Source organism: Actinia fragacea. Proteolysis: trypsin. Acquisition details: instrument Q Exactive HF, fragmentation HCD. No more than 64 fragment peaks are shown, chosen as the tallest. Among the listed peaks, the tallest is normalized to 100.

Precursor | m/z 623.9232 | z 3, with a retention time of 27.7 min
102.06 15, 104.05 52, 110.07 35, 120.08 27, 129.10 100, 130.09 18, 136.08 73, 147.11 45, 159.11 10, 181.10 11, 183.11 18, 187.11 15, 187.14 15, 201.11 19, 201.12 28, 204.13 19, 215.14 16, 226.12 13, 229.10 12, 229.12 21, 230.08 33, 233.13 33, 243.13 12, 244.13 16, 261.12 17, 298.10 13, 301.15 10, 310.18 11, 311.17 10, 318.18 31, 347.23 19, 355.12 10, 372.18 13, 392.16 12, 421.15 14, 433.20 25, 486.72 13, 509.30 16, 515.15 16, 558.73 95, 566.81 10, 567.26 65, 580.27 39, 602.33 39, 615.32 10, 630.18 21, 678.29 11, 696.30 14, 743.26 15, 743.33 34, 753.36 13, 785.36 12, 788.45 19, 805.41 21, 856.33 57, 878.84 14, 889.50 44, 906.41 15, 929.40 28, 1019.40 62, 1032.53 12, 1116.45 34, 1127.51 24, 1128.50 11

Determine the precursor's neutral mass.
Subtract 1.00728 from the m/z and multiply the result by 3: 1868.748 Da.

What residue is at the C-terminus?
K, lysine.

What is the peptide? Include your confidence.
LDGC(cam)HC(cam)PTGEYFDNGK
Probability correct: 0.99

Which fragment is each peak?
129.10,y1-H2O
136.08,immonium Y
147.11,y1
580.27,y5
110.07,immonium H
743.33,y6
318.18,y3
201.12,a2
929.40,y8
120.08,immonium F
433.20,y4
1127.51,y10
229.12,b2
204.13,y2
130.09,y1-NH3
515.15,GC(cam)HC(cam) internal
187.11,y2-NH3
102.06,immonium E
743.26,b6
878.84,y15²⁺
372.18,y6²⁺
355.12,GC(cam)H internal
301.15,y3-NH3

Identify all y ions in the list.
y1, y2, y3, y4, y5, y6, y8, y10 and y15.

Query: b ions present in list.
b2 and b6.

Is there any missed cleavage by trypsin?
No, none.